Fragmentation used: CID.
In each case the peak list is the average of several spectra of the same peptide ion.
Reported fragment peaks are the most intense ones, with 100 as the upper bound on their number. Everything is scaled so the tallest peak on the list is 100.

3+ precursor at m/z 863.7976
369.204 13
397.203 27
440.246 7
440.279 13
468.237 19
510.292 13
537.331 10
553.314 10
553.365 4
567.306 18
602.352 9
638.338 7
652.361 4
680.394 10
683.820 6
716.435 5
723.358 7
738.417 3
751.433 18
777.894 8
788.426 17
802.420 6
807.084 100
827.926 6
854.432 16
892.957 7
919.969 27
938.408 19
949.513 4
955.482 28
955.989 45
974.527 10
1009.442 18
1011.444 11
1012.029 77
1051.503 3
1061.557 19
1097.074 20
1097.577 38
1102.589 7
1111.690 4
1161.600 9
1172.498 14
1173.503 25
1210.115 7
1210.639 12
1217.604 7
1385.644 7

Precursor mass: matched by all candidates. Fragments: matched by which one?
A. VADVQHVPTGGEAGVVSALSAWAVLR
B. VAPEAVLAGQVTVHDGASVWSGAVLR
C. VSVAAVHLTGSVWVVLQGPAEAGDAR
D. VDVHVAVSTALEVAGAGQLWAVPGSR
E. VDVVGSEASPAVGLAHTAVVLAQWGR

B

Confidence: 99%
Ion assignments:
y6	602.352
y7	788.426
y9	974.527
y11	1102.589
y12	1217.604
y15++	777.894
y18++	919.969
y19++	955.482
y20++	1012.029
y21++	1061.557
y22++	1097.074
y23++	1161.600
y24++	1210.115
y24+++	807.084
b4	397.203
b5	468.237
b6	567.306
b7	680.394
b8	751.433
b19-NH3++	892.957
a4	369.204
a5	440.246
PEAVL internal	510.292
y19++ 13C	955.989
y22++ 13C	1097.577